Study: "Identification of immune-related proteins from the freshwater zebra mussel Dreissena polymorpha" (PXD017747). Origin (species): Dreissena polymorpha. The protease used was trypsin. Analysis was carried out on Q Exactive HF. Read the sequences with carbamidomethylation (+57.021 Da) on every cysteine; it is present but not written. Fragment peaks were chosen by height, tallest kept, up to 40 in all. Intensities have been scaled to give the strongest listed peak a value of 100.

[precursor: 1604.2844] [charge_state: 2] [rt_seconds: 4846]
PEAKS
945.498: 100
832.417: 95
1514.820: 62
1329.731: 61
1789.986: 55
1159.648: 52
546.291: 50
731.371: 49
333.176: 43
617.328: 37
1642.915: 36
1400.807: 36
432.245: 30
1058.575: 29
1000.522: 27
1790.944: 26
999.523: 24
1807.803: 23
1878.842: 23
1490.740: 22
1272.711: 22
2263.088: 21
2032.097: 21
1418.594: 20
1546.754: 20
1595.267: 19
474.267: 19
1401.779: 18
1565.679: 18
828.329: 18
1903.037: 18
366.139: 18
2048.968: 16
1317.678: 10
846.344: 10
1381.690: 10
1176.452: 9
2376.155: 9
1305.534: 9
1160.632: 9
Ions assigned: 333.176 is y3, 432.245 is y4, 546.291 is y5, 617.328 is y6, 731.371 is y7, 828.329 is b10-H2O, 832.417 is y8, 846.344 is b10, 945.498 is y9, 1058.575 is y10, 1159.648 is y11, 1176.452 is b13, 1272.711 is y12, 1317.678 is y26²⁺, 1329.731 is y13, 1381.690 is y28²⁺, 1418.594 is b15, 1514.820 is y15, 1546.754 is y31²⁺, 1565.679 is b16, 1595.267 is parent-H2O²⁺, 1642.915 is y16, 1789.986 is y17, 1807.803 is b18, 1878.842 is b19, 1903.037 is y18, 2032.097 is y19, 2048.968 is b21, 2263.088 is b23, 2376.155 is b24
ID: DLGCGAGGGTNSEEIFKNAGLTILTNANVDAK
P(correct): 0.99
Formula: C134H219N39O50S
Calculated monoisotopic mass: 3206.5514 Da
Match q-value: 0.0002
Precursor neutral mass: 3206.554 Da
Order not shown by the fragments: L2-C4, G5-A6, G7-T10, N11-E13, D30-K32